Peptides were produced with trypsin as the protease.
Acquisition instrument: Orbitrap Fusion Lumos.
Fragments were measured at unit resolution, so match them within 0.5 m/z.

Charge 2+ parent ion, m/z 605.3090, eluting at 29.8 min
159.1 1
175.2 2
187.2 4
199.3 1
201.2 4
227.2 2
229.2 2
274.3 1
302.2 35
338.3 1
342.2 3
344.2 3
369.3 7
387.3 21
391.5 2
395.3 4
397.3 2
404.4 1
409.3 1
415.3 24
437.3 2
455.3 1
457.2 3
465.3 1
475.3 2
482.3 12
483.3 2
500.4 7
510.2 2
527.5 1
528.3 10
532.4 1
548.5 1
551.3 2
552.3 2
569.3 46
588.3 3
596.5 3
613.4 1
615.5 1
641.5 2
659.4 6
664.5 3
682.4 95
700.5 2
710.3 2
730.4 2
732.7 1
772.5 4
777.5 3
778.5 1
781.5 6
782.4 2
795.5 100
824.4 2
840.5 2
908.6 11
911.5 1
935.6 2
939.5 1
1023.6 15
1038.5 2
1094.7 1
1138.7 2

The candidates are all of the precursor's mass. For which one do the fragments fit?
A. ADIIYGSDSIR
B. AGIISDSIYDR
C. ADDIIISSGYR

Answer: C

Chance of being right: 0.99
Ion assignments: y7+ at 795.5, y6+ at 682.4, y5+ at 569.3, b3+ at 302.2, b4+ at 415.3, a4+ at 387.3, y9+ at 1023.6, y4+ at 482.3, y8+ at 908.6, b5+ at 528.3, a5+ at 500.4, y3+ at 395.3, b2+ at 187.2, y6-H2O+ at 664.5, y7-H2O+ at 777.5, precursor-H2O++ at 596.5, y5-NH3+ at 552.3, y10+ at 1138.7, b7-H2O+ at 710.3, b4-H2O+ at 397.3, b6+ at 641.5, b5-H2O+ at 510.2, y4+ 13C at 483.3, y1+ at 175.2, y2+ at 338.3